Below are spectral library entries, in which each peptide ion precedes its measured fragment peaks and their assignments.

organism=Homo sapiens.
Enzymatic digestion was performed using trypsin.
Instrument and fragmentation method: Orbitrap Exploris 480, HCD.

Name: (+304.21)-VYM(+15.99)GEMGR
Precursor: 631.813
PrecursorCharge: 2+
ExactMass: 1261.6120
mass: [1044.503, 1038.485, 1043.503, 175.119, 1041.495, 599.814, 1037.484, 404.283, 110.071, 158.093, 376.288, 539.351, 305.215, 230.170, 112.087, 1102.569, 795.346, 567.346, 1107.585, 232.140, 315.178, 363.181, 1026.478, 1105.575, 556.795, 116.071, 303.178, 136.076, 115.087, 1101.565, 215.114, 549.246, 836.447, 617.301, 969.459, 289.163, 884.452, 233.181, 529.237, 120.081]
height: [999, 997, 936, 900, 763, 636, 576, 575, 480, 472, 437, 351, 346, 317, 289, 278, 272, 271, 269, 242, 225, 221, 205, 178, 170, 168, 167, 159, 158, 156, 153, 149, 136, 132, 127, 120, 117, 114, 110, 105]
label: [null, null, null, "y1", null, "p-CH4SO++", null, "b1", null, "y1-NH3", "a1", "a2", "whole tag", null, "immonium R-NH3", null, "y7-CH4SO", "b2", null, "y2", null, "y3", null, null, null, null, null, "immonium Y", null, null, "y2-NH3", "y5", "b5-CH4SO", null, null, null, null, null, null, null]
Confidence: 0.95